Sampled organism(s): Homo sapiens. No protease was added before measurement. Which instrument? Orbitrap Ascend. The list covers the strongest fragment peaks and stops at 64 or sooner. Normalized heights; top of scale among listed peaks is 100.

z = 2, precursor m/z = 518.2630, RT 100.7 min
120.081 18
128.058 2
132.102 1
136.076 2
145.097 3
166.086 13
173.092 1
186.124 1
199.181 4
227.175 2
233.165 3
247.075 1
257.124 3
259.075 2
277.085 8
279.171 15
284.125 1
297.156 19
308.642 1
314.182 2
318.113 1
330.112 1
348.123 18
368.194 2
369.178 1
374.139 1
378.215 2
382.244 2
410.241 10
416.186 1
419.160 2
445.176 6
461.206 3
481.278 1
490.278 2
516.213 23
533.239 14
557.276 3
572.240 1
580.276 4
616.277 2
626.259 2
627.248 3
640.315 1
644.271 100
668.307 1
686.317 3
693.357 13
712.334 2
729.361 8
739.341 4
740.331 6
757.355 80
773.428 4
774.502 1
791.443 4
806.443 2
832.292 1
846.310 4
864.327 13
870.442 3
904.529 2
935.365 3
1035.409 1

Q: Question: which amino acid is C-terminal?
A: F = phenylalanine.

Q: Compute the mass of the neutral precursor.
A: From (m/z − 1.00728) × 2 we get 1034.511 Da.

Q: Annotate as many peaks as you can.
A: 166.09 = y1 +F, 279.17 = y2 +L, 277.09 = b2 +M(+15.99)E, 348.12 = b3 +A, 445.18 = b4 +P, 516.21 = b5 +A, 644.27 = b6 +Q, 757.36 = b7 +L, 870.44 = b8 +L, 259.08 = b2-H2O, 284.13 = b3-CH4SO, 330.11 = b3-H2O, 580.28 = b6-CH4SO, 626.26 = b6-H2O, 627.25 = b6-NH3, 693.36 = b7-CH4SO, 739.34 = b7-H2O, 740.33 = b7-NH3, 806.44 = b8-CH4SO, 616.28 = a6, 729.36 = a7, 199.18 = internal LL-CO, 227.18 = internal LL, 297.16 = internal PAQ, 368.19 = internal APAQ, 369.18 = internal EAPA, 410.24 = internal PAQL, 120.08 = immonium F

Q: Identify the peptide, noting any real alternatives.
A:
#1 M(+15.99)EAPAQLLF | 95%

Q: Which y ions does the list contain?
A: y1 and y2.

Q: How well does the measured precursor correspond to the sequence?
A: theoretical_mz=518.2626; error=+0.8 ppm.

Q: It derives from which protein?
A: Immunoglobulin kappa variable 3D-11 (IGKV3D-11, A0A0A0MRZ8), residues 1 to 9; it is shared, with other genes numbering 4.

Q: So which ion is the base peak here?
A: The signal at m/z 644.271 corresponds to b6, namely the first 6 residues (MEAPAQ), charge 1+.